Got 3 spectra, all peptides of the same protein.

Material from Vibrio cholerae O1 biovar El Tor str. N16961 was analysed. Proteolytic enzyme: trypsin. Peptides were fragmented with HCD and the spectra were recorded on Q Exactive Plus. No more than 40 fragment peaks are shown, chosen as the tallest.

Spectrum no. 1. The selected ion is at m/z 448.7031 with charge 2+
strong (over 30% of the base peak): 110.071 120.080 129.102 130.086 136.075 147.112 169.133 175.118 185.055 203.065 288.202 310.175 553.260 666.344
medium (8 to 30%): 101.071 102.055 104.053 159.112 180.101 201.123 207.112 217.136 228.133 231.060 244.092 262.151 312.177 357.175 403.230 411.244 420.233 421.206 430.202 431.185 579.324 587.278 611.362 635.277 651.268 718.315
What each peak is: 147.11 -> y1+ +K, 310.18 -> y2+ +Y, 553.26 -> y4+ +NE, 666.34 -> y5+ +L, 231.06 -> b2+ +DD, 129.10 -> y1-H2O+, 130.09 -> y1-NH3+, 421.21 -> y3-H2O+, 203.07 -> a2+, 357.18 -> internal-LNE, 102.06 -> imm. E, 136.08 -> imm. Y
Top candidate: DDLNEYK
How sure: 98%

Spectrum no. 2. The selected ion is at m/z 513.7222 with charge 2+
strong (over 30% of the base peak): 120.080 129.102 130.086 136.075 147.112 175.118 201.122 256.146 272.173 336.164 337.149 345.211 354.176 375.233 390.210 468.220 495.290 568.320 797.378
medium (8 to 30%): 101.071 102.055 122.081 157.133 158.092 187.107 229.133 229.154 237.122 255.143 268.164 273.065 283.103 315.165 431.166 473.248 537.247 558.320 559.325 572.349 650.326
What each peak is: 175.12 -> y1+ +R, 390.21 -> y4+ +GTG, 537.25 -> y5+ +M[Oxidation], 650.33 -> y6+ +I, 797.38 -> y7+ +M[Oxidation], 158.09 -> y1-NH3+, 473.25 -> y5-CH4SO+
Top candidate: NDM[Oxidation]IM[Oxidation]GTGR
How sure: 99%

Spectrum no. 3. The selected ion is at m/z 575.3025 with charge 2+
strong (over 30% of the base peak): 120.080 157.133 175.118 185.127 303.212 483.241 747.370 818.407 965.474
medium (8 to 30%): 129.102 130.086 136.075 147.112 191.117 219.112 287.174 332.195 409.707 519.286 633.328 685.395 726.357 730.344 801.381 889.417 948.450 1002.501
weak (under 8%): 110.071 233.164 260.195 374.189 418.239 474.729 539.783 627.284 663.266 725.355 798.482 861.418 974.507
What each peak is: 175.12 -> y1+ +R, 303.21 -> y2+ +K, 418.24 -> y3+ +D, 519.29 -> y4+ +T, 633.33 -> y5+ +N, 747.37 -> y6+ +N, 374.19 -> y6++, 818.41 -> y7+ +A, 409.71 -> y7++, 965.47 -> y8+ +F, 483.24 -> y8++, 539.78 -> y9++ +L, 185.13 -> b2+ +AL, 332.20 -> b3+ +F, 730.34 -> y6-NH3+, 801.38 -> y7-NH3+, 948.45 -> y8-NH3+, 474.73 -> y8-NH3++, 157.13 -> a2+, 191.12 -> internal-FA-CO, 219.11 -> internal-FA, 120.08 -> imm. F
Top candidate: ALFANNTDKR
How sure: 99%

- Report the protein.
  NADP-dependent malic enzyme (VC_2681, Q9KNQ0).

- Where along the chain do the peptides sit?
  DDLNEYK (240-246), ALFANNTDKR (247-256), NDMIMGTGR (311-319).

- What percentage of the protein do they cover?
  26 of 425 residues (6%).